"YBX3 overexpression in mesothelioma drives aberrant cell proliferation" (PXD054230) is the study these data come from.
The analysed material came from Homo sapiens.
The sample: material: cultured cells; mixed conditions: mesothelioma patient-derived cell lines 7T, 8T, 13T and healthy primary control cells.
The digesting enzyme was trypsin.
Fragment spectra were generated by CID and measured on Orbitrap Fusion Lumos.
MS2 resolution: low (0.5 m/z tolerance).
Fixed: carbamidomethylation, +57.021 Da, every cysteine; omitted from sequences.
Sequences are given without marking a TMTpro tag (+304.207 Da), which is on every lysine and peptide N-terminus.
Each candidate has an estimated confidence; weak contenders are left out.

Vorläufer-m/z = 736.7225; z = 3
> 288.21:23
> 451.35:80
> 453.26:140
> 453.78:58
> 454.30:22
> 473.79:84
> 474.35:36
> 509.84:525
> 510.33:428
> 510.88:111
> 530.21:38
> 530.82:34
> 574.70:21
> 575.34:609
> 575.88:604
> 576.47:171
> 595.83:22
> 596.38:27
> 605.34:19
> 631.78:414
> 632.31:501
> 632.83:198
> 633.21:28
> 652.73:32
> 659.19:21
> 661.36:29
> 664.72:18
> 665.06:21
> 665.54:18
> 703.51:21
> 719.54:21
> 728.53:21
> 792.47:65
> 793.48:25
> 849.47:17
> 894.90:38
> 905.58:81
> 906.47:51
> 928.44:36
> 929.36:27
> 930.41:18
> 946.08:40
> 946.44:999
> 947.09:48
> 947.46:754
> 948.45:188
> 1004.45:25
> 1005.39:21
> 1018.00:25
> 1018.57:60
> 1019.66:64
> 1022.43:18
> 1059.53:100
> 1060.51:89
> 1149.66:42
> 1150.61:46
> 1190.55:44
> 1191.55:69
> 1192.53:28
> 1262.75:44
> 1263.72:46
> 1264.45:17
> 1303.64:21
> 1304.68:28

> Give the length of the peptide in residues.
Residues: 16.

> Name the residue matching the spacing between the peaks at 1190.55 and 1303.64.
The difference is 113.09, which corresponds to leucine or isoleucine (L/I), residue mass 113.08.

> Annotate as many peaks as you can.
{"y(2)+": 288.21, "b(5)++": 453.26, "y(8)++": 473.79, "b(6)++": 509.84, "y(9)++": 530.21, "b(7)++": 575.34, "y(10)++": 595.83, "y(5)+": 605.34, "b(8)++": 632.31, "b(3)+": 661.36, "b(4)+": 792.47, "y(7)+": 849.47, "b(5)+": 905.58, "b(5)+ isotope": 906.47, "y(8)-H2O+": 928.44, "y(8)-H2O+ isotope": 929.36, "y(8)+": 946.44, "b(6)+": 1018.57, "y(9)+": 1059.53, "b(7)+": 1149.66, "y(10)+": 1190.55, "b(8)+": 1262.75, "y(11)+": 1303.64}

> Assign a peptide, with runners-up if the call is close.
ELNMIIMLPDETTDLR (prob. 0.99)